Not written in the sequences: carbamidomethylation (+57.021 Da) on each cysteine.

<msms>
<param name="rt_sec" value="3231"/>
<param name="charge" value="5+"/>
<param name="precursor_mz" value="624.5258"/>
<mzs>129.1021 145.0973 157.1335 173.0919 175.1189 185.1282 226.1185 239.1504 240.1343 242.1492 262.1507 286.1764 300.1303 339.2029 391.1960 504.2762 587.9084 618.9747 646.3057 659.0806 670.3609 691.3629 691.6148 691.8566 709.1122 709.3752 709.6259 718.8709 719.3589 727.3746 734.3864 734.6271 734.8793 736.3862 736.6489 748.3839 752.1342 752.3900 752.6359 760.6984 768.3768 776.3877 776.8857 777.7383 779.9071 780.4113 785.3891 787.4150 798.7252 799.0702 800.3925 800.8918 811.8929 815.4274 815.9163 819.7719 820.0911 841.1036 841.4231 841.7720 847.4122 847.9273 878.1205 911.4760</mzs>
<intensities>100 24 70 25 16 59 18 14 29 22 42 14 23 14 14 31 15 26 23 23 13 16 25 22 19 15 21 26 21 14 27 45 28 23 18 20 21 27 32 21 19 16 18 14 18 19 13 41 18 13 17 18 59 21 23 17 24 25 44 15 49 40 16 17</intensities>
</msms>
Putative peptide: LATALQKLEEAEKAADESERGM[Oxidation]KVIESR - 0.90
Chemical formula: C130H224N38O48S | Calculated monoisotopic mass: 3117.5976 Da | Precursor error: -1.6 ppm | Explained intensity: 27% | Protein's organism: Homo sapiens
Fragment assignments: [(157.1335, "a2"), (175.1189, "y1"), (185.1282, "b2"), (262.1507, "y2"), (286.1764, "b3"), (339.2029, "b4-H2O"), (391.1960, "y3"), (504.2762, "y4"), (718.8709, "y12++"), (760.6984, "y20+++"), (780.4113, "p++++"), (811.8929, "y14++"), (847.4122, "y15++")]

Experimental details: The sample was sourced from Homo sapiens. Experimental condition: clinical group: histologically normal; time: fetal; material: gut; extract: basic reversed-phase peptide fractionation; method: basic reversed-phase fractionation, LTQ Orbitrap Elite; fraction: 08. Protease: trypsin. The peptide ions were fragmented by HCD.